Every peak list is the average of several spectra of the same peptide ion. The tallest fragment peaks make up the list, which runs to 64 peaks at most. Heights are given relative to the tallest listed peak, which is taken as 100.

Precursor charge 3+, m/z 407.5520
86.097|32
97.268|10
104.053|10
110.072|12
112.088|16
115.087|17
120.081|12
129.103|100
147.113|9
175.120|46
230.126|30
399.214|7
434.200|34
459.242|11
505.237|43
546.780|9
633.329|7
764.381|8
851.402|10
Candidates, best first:
  KLQSMKAGSDR 99%
Modified residues: none | Cleavages seen: 7 of 10 | Protein match: Chaperone protein Skp (skp, P0AEU7) | Protein positions: 70-80 | Species: Escherichia coli | Stretches of unproven order: L2-Q3, G8-D10
Ions assigned: 175.12 [y1] | 505.24 [y5] | 434.20 [y4] | 86.10 [Imm-L/I] | 112.09 [Imm-R-NH3] | 104.05 [Imm-M] | 851.40 [y8] | 546.78 [y10++] | 764.38 [y7] | 633.33 [y6]

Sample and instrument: Derived from Escherichia coli. Fragment ions were generated by HCD.